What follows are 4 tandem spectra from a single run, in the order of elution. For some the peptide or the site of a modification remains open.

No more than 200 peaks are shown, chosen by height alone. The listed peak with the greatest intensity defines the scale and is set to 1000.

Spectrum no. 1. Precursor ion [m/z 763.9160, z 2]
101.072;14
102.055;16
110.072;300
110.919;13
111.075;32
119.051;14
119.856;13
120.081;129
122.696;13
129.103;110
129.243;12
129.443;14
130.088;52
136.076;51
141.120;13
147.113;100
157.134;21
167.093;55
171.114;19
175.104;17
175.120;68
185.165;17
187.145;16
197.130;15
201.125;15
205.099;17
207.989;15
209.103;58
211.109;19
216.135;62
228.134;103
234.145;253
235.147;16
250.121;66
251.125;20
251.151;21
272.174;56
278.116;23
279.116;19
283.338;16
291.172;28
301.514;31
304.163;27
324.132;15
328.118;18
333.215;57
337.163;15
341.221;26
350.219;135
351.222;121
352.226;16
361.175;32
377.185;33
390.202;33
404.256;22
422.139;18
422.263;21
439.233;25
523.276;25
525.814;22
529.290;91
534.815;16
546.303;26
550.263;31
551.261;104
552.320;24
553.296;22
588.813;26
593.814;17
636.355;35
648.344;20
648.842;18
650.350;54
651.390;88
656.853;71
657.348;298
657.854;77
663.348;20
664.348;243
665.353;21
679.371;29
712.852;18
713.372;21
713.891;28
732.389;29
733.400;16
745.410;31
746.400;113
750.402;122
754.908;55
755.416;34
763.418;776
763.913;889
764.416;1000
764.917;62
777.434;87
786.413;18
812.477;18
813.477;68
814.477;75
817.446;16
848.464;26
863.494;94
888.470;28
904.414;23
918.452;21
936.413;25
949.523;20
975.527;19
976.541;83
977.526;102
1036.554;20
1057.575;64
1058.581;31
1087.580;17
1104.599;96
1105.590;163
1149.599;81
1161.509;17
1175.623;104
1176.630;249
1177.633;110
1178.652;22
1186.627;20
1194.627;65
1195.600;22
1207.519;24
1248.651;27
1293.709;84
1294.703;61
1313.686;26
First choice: LNLEH[Carbamidomethyl]IATSSAVSK
Est. probability: 0.75
Fragment assignments:
m/z 102.055: immonium E
m/z 110.072: immonium H
m/z 111.075: immonium H isotope
m/z 129.103: y1-H2O
m/z 130.088: y1-NH3
m/z 147.113: y1
m/z 211.109: b2-NH3
m/z 216.135: y2-H2O
m/z 228.134: b2
m/z 234.145: y2
m/z 235.147: y2 isotope
m/z 333.215: y3
m/z 341.221: b3
m/z 404.256: y4
m/z 529.290: y10++
m/z 551.261: int(NLEH[Carbamidomethyl])
m/z 553.296: b10-H2O++
m/z 588.813: b11-H2O++
m/z 593.814: y11++
m/z 636.355: a5
m/z 650.350: y12++
m/z 664.348: b5
m/z 665.353: b5 isotope
m/z 679.371: y7
m/z 732.389: y8-H2O
m/z 750.402: y8
m/z 754.908: parent-H2O++
m/z 755.416: parent-H2O++ isotope
m/z 777.434: b6
m/z 848.464: b7
m/z 863.494: y9
m/z 949.523: b8
m/z 1036.554: b9
m/z 1057.575: y10
m/z 1058.581: y10 isotope
m/z 1105.590: b10-H2O
m/z 1176.630: b11-H2O
m/z 1177.633: b11-H2O isotope
m/z 1186.627: y11
m/z 1194.627: b11
m/z 1293.709: b12
m/z 1294.703: b12 isotope

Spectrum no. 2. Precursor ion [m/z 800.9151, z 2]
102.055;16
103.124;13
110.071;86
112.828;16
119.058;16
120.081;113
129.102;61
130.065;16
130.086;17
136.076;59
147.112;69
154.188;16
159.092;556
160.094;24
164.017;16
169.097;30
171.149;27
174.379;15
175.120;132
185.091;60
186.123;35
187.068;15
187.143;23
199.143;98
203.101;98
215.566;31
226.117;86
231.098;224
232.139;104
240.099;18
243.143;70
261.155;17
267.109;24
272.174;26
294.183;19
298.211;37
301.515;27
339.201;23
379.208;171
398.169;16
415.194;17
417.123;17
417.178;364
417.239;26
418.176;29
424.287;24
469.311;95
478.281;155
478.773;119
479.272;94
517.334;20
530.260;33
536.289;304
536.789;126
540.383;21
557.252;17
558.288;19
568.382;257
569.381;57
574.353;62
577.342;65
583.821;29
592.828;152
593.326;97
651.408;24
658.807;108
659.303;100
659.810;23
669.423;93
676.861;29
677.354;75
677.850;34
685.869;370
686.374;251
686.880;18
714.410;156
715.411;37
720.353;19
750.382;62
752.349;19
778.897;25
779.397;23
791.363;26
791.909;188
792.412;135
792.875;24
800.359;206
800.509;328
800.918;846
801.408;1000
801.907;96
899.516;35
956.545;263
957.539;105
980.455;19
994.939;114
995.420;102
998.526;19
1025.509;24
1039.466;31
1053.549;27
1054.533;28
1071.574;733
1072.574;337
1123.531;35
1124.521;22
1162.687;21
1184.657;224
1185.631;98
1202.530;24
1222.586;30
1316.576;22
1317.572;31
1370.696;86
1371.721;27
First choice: TEWLDGK[Carbamidomethyl]HVVFGR
Est. probability: 0.75
Fragment assignments:
m/z 102.055: immonium E
m/z 110.071: immonium H
m/z 120.081: immonium F
m/z 159.092: immonium W
m/z 160.094: immonium W isotope
m/z 171.149: int(VV-CO)
m/z 175.120: y1
m/z 199.143: int(VV)
m/z 203.101: a2
m/z 231.098: b2
m/z 232.139: y2
m/z 379.208: y3
m/z 417.178: b3
m/z 478.281: y4
m/z 478.773: y8++
m/z 479.272: int(GK[Carbamidomethyl]HV)
m/z 530.260: b4
m/z 536.289: y9++
m/z 536.789: y9++ isotope
m/z 577.342: y5
m/z 583.821: y10-H2O++
m/z 592.828: y10++
m/z 593.326: y10++ isotope
m/z 676.861: y11-H2O++
m/z 677.354: y11-NH3++
m/z 677.850: y11-NH3++ isotope
m/z 685.869: y11++
m/z 686.374: y11++ isotope
m/z 686.880: y11++ 2nd isotope
m/z 714.410: y6
m/z 715.411: y6 isotope
m/z 750.382: y12++
m/z 791.909: parent-H2O++
m/z 792.412: parent-H2O++ isotope
m/z 800.918: parent++
m/z 899.516: y7
m/z 956.545: y8
m/z 1053.549: y9-H2O
m/z 1054.533: y9-NH3
m/z 1071.574: y9
m/z 1072.574: y9 isotope
m/z 1123.531: b9
m/z 1184.657: y10

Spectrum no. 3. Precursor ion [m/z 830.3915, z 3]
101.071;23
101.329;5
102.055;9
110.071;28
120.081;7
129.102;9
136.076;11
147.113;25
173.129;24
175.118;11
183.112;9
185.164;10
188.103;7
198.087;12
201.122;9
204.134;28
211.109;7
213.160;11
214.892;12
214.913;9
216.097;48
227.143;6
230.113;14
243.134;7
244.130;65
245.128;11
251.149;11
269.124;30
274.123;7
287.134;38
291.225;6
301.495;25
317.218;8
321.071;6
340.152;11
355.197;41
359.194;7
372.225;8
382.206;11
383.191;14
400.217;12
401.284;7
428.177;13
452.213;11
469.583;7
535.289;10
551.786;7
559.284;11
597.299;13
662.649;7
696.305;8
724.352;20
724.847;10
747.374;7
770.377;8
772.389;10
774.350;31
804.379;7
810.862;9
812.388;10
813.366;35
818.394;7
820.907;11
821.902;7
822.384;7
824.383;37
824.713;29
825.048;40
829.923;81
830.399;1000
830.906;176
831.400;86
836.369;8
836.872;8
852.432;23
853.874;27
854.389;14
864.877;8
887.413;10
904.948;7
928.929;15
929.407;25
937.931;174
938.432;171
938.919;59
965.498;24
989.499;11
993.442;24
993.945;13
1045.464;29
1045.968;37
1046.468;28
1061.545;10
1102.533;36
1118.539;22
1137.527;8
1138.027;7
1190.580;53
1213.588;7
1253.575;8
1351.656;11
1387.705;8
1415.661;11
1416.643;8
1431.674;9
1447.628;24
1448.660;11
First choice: QSAISQPASGN[Deamidated]SFSHHSMVSMLGK
Est. probability: 0.80
Fragment assignments:
m/z 101.071: a1
m/z 110.071: immonium H
m/z 120.081: immonium F
m/z 129.102: y1-H2O
m/z 147.113: y1
m/z 173.129: int(IS-CO)
m/z 183.112: int(IS-H2O)
m/z 188.103: a2
m/z 198.087: b2-H2O
m/z 201.122: int(IS)
m/z 204.134: y2
m/z 216.097: b2
m/z 269.124: b3-H2O
m/z 287.134: b3
m/z 317.218: y3
m/z 359.194: int(SAIS)
m/z 372.225: a4
m/z 382.206: b4-H2O
m/z 383.191: b4-NH3
m/z 400.217: b4
m/z 428.177: int(PASGN[Deamidated])
m/z 535.289: y5
m/z 597.299: b6-H2O
m/z 724.352: y13++
m/z 724.847: y13++ isotope
m/z 810.862: b16-NH3++
m/z 824.383: parent-H2O+++
m/z 824.713: parent-H2O+++ isotope
m/z 825.048: parent-H2O+++ 2nd isotope
m/z 852.432: y8
m/z 853.874: y16++
m/z 928.929: y18-H2O++
m/z 929.407: y18-NH3++
m/z 937.931: y18++
m/z 938.432: y18++ isotope
m/z 989.499: y9
m/z 993.442: y19-NH3++
m/z 993.945: y19-NH3++ isotope
m/z 1045.464: y20++
m/z 1045.968: y20++ isotope
m/z 1046.468: y20++ 2nd isotope
m/z 1137.527: y22++
m/z 1138.027: y22++ isotope
m/z 1213.588: y11

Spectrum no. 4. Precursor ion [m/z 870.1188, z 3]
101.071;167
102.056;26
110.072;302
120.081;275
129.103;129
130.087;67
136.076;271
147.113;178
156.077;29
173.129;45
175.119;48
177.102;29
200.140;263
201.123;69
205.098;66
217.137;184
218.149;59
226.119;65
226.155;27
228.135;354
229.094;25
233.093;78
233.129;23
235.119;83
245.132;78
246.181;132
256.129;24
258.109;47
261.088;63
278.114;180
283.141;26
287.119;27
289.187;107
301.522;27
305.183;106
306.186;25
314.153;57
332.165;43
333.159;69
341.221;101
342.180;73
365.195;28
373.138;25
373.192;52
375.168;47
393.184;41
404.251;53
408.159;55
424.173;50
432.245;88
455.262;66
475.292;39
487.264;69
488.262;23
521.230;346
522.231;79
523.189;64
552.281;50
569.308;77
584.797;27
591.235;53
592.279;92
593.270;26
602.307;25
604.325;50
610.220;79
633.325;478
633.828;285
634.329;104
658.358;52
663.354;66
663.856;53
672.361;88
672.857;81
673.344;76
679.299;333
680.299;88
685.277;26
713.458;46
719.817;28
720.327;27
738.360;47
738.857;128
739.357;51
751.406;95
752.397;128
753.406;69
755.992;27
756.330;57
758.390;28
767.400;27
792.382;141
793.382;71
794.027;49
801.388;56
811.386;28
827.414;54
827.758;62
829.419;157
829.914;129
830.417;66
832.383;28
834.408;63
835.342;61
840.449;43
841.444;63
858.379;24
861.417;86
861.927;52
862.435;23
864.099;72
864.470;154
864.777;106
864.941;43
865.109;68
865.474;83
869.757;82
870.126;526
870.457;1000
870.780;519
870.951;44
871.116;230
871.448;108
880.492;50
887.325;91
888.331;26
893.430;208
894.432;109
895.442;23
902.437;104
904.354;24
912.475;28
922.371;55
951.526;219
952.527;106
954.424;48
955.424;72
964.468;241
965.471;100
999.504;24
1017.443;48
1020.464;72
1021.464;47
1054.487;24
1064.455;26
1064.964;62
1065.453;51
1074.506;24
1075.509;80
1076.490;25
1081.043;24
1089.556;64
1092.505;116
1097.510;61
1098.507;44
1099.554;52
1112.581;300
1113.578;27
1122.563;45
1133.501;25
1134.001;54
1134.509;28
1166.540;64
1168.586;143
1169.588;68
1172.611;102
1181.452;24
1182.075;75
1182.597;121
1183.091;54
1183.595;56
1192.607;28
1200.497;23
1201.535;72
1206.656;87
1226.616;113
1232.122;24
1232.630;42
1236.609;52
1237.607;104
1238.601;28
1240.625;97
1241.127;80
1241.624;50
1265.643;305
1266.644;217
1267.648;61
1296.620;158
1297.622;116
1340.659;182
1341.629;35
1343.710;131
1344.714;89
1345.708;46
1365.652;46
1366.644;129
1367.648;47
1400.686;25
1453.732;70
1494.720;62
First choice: KPADLQNLAPGTHPPFITYN[Deamidated]GEVK
Est. probability: 0.80
Fragment assignments:
m/z 101.071: immonium Q
m/z 102.056: immonium E
m/z 110.072: immonium H
m/z 120.081: immonium F
m/z 129.103: y1-H2O
m/z 130.087: y1-NH3
m/z 136.076: immonium Y
m/z 147.113: y1
m/z 226.119: int(APG)
m/z 226.155: b2
m/z 246.181: y2
m/z 256.129: int(PGT)
m/z 342.180: int(PPF)
m/z 432.245: y4
m/z 584.797: y10++
m/z 633.325: y11++
m/z 633.828: y11++ isotope
m/z 634.329: y11++ 2nd isotope
m/z 663.354: b13-H2O++
m/z 663.856: b13-H2O++ isotope
m/z 672.361: b13++
m/z 672.857: b13++ isotope
m/z 767.400: b7
m/z 811.386: y7
m/z 829.419: y15++
m/z 829.914: y15++ isotope
m/z 830.417: y15++ 2nd isotope
m/z 864.941: y16++
m/z 880.492: b8
m/z 912.475: y17-H2O++
m/z 951.526: b9
m/z 952.527: b9 isotope
m/z 1168.586: y10
m/z 1169.588: y10 isotope
m/z 1182.075: b22++
m/z 1206.656: b12
m/z 1232.122: y23-NH3++
m/z 1232.630: y23-NH3++ isotope
m/z 1240.625: y23++
m/z 1241.127: y23++ isotope
m/z 1241.624: y23++ 2nd isotope
m/z 1265.643: y11
m/z 1266.644: y11 isotope
m/z 1267.648: y11 2nd isotope
m/z 1343.710: b13
m/z 1344.714: b13 isotope
m/z 1345.708: b13 2nd isotope

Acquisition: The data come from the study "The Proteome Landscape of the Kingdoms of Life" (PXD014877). Sample details: organism: Gallus gallus; fraction: high-pH fraction 7. Digest: trypsin. Spectra were acquired by HCD fragmentation; the instrument was Q Exactive.